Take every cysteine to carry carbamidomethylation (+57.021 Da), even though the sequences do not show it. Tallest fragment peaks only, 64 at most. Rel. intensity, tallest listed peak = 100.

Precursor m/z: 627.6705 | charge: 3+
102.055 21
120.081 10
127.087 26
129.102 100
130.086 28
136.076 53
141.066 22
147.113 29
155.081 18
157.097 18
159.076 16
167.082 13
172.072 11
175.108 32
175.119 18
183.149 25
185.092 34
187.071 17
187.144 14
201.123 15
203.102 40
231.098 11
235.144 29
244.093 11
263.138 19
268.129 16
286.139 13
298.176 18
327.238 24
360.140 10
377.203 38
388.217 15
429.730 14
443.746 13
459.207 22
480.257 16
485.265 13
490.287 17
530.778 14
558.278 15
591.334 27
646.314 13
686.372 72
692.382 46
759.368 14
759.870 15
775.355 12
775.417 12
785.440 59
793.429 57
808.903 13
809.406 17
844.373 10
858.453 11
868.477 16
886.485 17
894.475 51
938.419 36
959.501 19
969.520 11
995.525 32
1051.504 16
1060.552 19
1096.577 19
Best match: KVVTEEVTTTTTTITEK (99%)
PTMs: none
Formula: C80H141N19O32
Calculated monoisotopic mass: 1879.9990 Da
Intensity explained: 50%
Bond coverage: 11 of 16
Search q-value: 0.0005
Protein: Ankyrin-2 (ANK2, Q01484)
Protein positions: 814-830
Organism: Homo sapiens
Termini: one end was not made by the enzyme
Matched peaks: y1-H2O = 129.102, b6 = 686.372, b7 = 785.440, y7 = 793.429, y8 = 894.475, y6 = 692.382, y3 = 377.203, y9 = 995.525, y1 = 147.113, y1-NH3 = 130.086, y5 = 591.334, b3 = 327.238, internal VTEE = 459.207, E immonium = 102.055, y10 = 1096.577, y4 = 490.287, b8 = 886.485, b8-H2O = 868.477, y7-H2O^2 = 388.217, b9-H2O^2 = 485.265, b8^2 = 443.746, y7-H2O = 775.417, b9-H2O = 969.520, internal TEE = 360.140

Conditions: The analysed material came from Homo sapiens. Sample conditions: material: brain; extract: sarkosyl-insoluble fraction; clinical group: Parkinson's disease; method: label-free LC-MS/MS, Q Exactive Plus. Enzyme used for proteolysis: trypsin. Fragmentation was done with HCD.